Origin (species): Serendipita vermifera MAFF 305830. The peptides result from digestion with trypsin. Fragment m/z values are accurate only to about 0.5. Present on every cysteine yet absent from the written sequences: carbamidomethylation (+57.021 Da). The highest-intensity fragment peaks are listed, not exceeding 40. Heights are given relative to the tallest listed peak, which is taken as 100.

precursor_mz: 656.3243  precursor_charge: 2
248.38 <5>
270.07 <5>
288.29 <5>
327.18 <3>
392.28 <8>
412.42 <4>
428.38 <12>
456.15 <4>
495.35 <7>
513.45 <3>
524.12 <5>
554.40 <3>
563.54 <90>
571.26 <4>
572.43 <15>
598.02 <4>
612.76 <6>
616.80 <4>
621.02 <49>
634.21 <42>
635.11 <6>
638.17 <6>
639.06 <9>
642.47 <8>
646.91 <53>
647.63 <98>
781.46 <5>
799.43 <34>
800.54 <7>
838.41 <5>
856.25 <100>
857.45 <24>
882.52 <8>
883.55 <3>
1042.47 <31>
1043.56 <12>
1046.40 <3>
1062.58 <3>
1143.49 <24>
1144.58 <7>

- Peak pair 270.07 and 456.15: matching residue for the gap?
  Measured gap 186.08 versus residue mass 186.08: a match to tryptophan (W).

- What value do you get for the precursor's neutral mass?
  1310.634 Da, the result of (m/z minus 1.00728) times 2.

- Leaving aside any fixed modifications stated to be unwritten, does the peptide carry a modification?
  No, there is none to report.

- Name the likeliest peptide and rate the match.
  APTWGFPYGSTK - 0.99

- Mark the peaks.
  248.38,y2
270.07,b3
392.28,y4
456.15,b4
495.35,b5-H2O
572.43,y10^2+
621.02,y11^2+
642.47,b6-H2O
647.63,precursor-H2O^2+
781.46,y7-H2O
799.43,y7
800.54,y7 isotope
838.41,y8-H2O
856.25,y8
1042.47,y9
1043.56,y9 isotope
1046.40,b10-H2O
1143.49,y10
1144.58,y10 isotope

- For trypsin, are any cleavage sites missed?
  Zero missed sites.